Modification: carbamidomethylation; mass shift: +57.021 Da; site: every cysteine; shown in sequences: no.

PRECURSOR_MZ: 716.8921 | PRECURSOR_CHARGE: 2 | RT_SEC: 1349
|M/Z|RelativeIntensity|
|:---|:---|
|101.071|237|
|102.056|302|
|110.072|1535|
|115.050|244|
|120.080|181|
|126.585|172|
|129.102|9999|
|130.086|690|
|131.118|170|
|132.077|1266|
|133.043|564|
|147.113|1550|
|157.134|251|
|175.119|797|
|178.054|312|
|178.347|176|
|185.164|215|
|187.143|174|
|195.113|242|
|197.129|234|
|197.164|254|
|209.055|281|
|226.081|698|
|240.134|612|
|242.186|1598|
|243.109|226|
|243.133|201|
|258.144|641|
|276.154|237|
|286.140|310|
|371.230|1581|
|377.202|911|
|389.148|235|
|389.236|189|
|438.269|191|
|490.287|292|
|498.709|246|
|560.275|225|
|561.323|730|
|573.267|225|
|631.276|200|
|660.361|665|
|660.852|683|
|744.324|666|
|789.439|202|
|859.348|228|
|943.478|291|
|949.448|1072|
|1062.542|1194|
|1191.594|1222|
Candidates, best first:
* LKEICEVALTEK, near certain
Formula: C62H109N15O21S; Share of listed intensity explained: 65%; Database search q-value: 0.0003; Protein: Inhibitor of Bruton tyrosine kinase (IBTK, Q9P2D0); Taxon: Homo sapiens; Observed mass: 1431.770 Da
Peak identities:
mz,ion
129.102,y1-H2O
242.186,b2
371.230,b3
147.113,y1
1191.594,y10
1062.542,y9
949.448,y8
377.202,y3
561.323,y5
130.086,y1-NH3
258.144,y2-H2O
133.043,immonium C(cam)
102.056,immonium E
490.287,y4
943.478,b8
276.154,y2
389.148,int CEV
789.439,y7

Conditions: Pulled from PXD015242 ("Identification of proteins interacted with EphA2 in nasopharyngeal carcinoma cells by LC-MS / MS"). Sample source (organism): Homo sapiens. Peptides were produced with trypsin as the protease. Recorded with HCD fragmentation (instrument: Q Exactive).